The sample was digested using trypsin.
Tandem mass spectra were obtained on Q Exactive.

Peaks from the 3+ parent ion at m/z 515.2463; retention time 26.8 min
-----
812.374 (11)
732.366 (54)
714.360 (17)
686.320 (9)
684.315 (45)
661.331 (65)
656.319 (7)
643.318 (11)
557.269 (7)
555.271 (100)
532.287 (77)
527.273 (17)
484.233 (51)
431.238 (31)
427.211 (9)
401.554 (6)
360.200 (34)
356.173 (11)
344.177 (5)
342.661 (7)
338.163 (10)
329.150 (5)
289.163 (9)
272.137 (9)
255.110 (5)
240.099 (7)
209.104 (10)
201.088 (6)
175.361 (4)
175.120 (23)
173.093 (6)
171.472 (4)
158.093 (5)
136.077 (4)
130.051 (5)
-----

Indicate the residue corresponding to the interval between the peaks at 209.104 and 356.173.
Gap of 147.069 observed, consistent with residue mass 147.068 for phenylalanine (F).

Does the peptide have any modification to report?
None.

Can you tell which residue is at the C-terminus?
Residue: arginine (R).

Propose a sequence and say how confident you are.
HAFAGAEQAETAANR (0.99)

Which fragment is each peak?
175.120 -> y1; 289.163 -> y2; 360.200 -> y3; 431.238 -> y4; 532.287 -> y5; 661.331 -> y6; 732.366 -> y7; 209.104 -> b2; 356.173 -> b3; 427.211 -> b4; 484.233 -> b5; 555.271 -> b6; 684.315 -> b7; 342.661 -> b7(2+); 812.374 -> b8; 158.093 -> y1-NH3; 272.137 -> y2-NH3; 643.318 -> y6-H2O; 714.360 -> y7-H2O; 338.163 -> b3-H2O; 527.273 -> a6; 656.319 -> a7; 173.093 -> internal TA; 201.088 -> internal AE; 329.150 -> internal AEQ

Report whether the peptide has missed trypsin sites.
The peptide contains none.